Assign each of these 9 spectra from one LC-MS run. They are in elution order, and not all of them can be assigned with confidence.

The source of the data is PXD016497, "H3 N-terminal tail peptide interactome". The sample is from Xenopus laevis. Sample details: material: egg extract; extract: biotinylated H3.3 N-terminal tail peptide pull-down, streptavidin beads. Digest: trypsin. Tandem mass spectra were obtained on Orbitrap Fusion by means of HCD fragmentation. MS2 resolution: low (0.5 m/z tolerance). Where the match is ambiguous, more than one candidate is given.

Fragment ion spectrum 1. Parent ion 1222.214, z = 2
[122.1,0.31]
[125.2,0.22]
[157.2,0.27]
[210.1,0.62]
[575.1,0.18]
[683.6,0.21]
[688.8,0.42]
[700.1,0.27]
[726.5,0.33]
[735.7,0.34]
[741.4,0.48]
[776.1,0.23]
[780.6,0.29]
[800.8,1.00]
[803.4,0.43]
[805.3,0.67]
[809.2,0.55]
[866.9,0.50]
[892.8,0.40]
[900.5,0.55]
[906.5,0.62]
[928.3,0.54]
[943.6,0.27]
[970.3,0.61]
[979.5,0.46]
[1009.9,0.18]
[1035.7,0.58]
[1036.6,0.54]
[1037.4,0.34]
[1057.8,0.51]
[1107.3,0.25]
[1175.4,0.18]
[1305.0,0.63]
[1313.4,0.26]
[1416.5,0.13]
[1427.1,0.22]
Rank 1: unknown

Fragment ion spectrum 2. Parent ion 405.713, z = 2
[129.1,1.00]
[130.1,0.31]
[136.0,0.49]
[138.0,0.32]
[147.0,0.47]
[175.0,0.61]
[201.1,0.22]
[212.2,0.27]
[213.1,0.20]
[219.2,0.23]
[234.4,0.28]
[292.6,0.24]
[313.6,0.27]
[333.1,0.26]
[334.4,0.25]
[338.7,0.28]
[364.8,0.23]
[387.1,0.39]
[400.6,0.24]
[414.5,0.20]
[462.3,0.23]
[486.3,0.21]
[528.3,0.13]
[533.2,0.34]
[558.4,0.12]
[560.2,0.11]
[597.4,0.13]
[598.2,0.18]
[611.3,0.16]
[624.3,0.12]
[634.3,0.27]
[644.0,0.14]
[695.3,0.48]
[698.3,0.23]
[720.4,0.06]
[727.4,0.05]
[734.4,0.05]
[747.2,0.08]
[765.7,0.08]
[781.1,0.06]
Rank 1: GAYGLAMK
How sure: low
Other contenders: none
Peak annotations: [(129.1, "b2"), (136.0, "imm Y"), (147.0, "y1"), (462.3, "y4 or b5"), (533.2, "b6")]

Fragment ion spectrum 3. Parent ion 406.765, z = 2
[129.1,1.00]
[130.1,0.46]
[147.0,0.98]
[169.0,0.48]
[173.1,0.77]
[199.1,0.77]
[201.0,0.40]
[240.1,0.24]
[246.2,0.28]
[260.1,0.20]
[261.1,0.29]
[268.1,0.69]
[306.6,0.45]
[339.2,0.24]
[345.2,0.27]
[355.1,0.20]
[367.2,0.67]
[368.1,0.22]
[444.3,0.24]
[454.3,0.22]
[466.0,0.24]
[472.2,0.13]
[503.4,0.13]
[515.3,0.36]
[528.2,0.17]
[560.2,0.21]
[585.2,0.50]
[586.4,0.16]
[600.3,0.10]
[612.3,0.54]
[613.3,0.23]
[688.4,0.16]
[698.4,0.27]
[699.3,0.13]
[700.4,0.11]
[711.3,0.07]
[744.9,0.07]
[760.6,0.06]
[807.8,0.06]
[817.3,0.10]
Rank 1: ISPAVVVK
How sure: very high
Other contenders: none
Peak annotations: [(129.1, "y1-H2O"), (147.0, "y1"), (173.1, "a2"), (201.0, "b2"), (246.2, "y2"), (306.6, "y6++"), (345.2, "y3"), (444.3, "y4"), (515.3, "y5"), (612.3, "y6"), (613.3, "y6 13C")]

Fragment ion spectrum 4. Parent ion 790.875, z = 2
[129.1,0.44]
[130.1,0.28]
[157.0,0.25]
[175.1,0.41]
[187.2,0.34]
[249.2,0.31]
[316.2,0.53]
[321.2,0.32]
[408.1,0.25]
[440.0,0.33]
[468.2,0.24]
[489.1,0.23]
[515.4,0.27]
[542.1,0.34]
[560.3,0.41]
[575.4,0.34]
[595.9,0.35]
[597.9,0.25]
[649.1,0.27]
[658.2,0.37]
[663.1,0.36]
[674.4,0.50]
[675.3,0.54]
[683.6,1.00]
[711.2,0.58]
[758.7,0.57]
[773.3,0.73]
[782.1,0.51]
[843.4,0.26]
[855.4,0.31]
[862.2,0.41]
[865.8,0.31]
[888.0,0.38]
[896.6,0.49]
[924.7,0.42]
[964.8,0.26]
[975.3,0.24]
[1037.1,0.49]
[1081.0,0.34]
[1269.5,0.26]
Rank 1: TLPGSNDPYEVSSSK
How sure: high
Other contenders: none
Peak annotations: [(129.1, "y1-H2O"), (187.2, "a2"), (321.2, "y3"), (408.1, "y4"), (489.1, "y5-H2O"), (597.9, "y11-H2O++"), (782.1, "precursor-H2O++"), (896.6, "y8"), (1269.5, "y12")]

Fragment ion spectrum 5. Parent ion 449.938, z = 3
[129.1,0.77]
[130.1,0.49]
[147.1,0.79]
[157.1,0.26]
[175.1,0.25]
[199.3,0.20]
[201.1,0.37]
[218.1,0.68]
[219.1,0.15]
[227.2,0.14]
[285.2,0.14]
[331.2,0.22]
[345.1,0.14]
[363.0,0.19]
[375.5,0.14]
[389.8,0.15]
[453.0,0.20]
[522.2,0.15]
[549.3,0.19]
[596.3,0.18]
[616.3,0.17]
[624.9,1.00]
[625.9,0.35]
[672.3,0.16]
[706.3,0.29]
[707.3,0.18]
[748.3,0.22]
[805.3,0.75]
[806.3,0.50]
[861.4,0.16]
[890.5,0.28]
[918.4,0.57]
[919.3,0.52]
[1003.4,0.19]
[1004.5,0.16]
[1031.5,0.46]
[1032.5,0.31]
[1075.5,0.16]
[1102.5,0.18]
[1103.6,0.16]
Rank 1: VGSYRLEVILAK
How sure: very high
Other contenders: none
Peak annotations: [(129.1, "a2 or y1-H2O"), (147.1, "y1"), (157.1, "b2"), (201.1, "y2-NH3"), (218.1, "y2"), (331.2, "y3"), (453.0, "b8++"), (596.3, "y10++"), (616.3, "y11-NH3++ or y11-H2O++"), (624.9, "y11++"), (672.3, "y6"), (805.3, "b7"), (806.3, "b7 13C")]

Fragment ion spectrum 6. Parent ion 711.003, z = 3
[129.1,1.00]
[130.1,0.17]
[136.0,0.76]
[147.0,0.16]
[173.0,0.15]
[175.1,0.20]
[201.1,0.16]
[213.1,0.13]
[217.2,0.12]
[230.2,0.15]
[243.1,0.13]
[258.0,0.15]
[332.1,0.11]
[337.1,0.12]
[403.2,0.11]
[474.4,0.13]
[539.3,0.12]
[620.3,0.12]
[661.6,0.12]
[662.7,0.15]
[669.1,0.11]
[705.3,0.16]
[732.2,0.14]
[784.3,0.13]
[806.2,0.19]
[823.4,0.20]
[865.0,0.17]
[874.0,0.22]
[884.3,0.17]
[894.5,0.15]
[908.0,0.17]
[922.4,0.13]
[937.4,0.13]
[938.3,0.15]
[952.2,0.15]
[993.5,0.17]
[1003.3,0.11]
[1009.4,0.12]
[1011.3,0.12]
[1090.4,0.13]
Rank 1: no confident match

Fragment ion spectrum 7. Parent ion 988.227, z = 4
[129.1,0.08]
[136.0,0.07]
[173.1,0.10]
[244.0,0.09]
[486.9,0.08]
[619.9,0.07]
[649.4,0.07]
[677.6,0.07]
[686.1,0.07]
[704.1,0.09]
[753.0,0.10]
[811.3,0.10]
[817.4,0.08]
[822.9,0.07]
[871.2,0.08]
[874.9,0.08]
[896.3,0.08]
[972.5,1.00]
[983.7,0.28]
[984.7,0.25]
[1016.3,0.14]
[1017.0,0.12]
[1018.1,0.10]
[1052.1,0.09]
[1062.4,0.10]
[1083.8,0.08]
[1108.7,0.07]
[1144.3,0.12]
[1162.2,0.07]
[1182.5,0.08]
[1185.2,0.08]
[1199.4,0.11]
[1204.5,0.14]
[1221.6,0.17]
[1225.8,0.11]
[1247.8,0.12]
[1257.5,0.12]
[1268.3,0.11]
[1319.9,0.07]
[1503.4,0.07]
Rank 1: not identified

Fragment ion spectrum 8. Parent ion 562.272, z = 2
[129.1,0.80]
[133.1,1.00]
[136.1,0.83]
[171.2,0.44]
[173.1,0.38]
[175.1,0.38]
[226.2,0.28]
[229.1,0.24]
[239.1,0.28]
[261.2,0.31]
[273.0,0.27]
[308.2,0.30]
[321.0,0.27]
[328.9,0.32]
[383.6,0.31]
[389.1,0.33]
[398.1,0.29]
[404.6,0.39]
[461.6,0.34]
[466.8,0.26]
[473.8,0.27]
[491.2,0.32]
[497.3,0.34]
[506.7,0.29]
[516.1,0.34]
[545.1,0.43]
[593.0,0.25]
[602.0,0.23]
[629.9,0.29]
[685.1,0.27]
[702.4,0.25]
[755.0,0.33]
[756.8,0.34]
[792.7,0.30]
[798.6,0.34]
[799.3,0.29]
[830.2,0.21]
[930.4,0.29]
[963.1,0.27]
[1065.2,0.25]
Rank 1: not identified

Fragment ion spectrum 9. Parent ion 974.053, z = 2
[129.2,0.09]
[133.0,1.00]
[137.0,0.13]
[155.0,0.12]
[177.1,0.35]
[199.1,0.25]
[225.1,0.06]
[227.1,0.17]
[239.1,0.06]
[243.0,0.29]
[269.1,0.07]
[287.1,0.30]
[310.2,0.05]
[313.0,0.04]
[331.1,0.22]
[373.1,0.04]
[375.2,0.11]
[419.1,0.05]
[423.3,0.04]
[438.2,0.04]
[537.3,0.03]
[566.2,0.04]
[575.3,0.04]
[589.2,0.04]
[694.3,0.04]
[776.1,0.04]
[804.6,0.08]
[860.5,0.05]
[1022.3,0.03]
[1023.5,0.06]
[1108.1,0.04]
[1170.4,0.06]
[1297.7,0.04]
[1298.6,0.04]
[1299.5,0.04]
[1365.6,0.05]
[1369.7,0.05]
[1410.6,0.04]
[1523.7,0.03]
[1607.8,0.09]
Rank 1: no peptide assigned